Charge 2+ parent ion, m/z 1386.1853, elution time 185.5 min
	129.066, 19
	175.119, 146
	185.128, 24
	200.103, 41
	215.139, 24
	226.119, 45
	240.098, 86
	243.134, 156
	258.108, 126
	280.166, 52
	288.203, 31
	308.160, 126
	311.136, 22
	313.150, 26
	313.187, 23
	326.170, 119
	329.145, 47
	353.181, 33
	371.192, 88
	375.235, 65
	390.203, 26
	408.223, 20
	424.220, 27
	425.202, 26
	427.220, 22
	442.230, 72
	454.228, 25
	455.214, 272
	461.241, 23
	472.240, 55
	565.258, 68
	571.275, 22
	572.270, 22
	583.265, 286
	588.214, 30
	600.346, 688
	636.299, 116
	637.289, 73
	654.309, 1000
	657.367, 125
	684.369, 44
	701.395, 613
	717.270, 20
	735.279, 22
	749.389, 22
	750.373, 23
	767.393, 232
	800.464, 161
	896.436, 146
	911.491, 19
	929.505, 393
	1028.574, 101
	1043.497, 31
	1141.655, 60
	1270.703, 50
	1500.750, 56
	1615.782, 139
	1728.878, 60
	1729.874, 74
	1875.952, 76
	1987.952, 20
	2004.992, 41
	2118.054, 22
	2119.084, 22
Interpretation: (pyro)-QTLEQALEFIDDDELVEVTPQSIR, probability 99%
Modifications: cyclisation to pyroglutamate on the N-terminus; Error: +0.4 ppm; Matched intensity: 88%; Bonds covered: 18 of 23; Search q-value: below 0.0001; From protein: Large ribosomal subunit assembly factor BipA (typA, B4EZC1); Position in protein: 563-586; Protein's organism: Proteus mirabilis; Observed mass: 2770.356 Da
Fragment matches: 175.119 -> y1, 185.128 -> int AL, 200.103 -> int QA, 215.139 -> int TL, 226.119 -> int PQ, 240.098 -> int EQ-H2O, 243.134 -> int LE, 258.108 -> int EQ, 288.203 -> y2, 308.160 -> b3-H2O, 311.136 -> int EQA-H2O, 313.150 -> int PQS, 313.187 -> int QAL, 326.170 -> b3, 329.145 -> int EQA, 353.181 -> int LEQ-H2O, 371.192 -> int LEQ, 375.235 -> y3, 390.203 -> int LEF, 427.220 -> a4, 442.230 -> int LEQA, 455.214 -> b4, 461.241 -> int ALEF, 472.240 -> int TLEQ, 565.258 -> b5-H2O, 600.346 -> y5, 636.299 -> b6-H2O, 637.289 -> b6-NH3, 654.309 -> b6, 684.369 -> y6-NH3, 701.395 -> y6, 749.389 -> b7-H2O, 750.373 -> b7-NH3, 767.393 -> b7, 800.464 -> y7, 896.436 -> b8, 911.491 -> y8-H2O, 929.505 -> y8, 1028.574 -> y9, 1043.497 -> b9, 1141.655 -> y10, 1270.703 -> y11, 1500.750 -> y13, 1615.782 -> y14, 1728.878 -> y15, 1729.874 -> y15 M+1, 1987.952 -> y17-NH3, 2004.992 -> y17, 2118.054 -> y18

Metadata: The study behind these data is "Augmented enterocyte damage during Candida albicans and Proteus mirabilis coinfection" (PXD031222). Organisms in this study: Candida albicans and Proteus mirabilis HI4320. Enzymatic digestion was performed using trypsin. The instrument in this experiment was Q Exactive HF.